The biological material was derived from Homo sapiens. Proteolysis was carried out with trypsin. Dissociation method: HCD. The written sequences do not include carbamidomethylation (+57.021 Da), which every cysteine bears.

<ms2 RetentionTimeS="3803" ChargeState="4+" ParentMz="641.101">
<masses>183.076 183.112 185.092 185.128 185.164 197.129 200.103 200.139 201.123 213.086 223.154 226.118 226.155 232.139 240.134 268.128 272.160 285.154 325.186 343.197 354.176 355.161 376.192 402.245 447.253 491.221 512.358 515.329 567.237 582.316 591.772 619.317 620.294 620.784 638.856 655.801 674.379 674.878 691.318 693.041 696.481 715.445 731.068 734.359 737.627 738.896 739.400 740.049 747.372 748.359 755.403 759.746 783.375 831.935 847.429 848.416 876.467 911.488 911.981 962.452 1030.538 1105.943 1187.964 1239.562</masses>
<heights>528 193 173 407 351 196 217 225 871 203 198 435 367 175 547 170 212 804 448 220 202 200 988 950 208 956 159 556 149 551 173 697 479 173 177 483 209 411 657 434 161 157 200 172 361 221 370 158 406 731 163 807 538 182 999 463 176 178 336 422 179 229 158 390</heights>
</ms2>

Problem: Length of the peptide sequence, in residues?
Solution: Residues: 25.

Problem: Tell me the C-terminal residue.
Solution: Arginine, written R.

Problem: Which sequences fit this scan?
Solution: NGLSLAALKKALAAGGYDVEKN[Deamidated]NSR
How sure: 85%
Alternatives: NGLSLAALKKALAAGGYDVEKNN[Deamidated]SR 5%
The doubt is over which residue is modified.

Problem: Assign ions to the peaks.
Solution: 376.192 (y(3) +NSR), 491.221 (y(4) +N[Deamidated]), 619.317 (y(5) +K), 748.359 (y(6) +E), 847.429 (y(7) +V), 962.452 (y(8) +D), 591.772 (y(10)(2+) +GY), 1239.562 (y(11) +G), 620.294 (y(11)(2+)), 655.801 (y(12)(2+) +A), 691.318 (y(13)(2+) +A), 783.375 (y(15)(2+) +AL), 911.488 (y(17)(2+) +KK), 693.041 (y(20)(3+) +AAL), 759.746 (y(22)(3+) +SL), 285.154 (b(3) +NGL), 1030.538 (y(20)-17(2+)), 268.128 (b(3)-17), 354.176 (b(4)-18), 355.161 (b(4)-17), 183.112 (int(LS-18)), 185.128 (int(LA)), 200.103 (int(AAG)), 200.139 (int(KA)), 201.123 (int(LS)), 272.160 (int(SLA)), 343.197 (int(SLAA))

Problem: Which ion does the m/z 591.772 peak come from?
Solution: m/z 591.772 is assigned as y(10)(2+), that is, the last 10 residues (GYDVEKNNSR), charge 2+.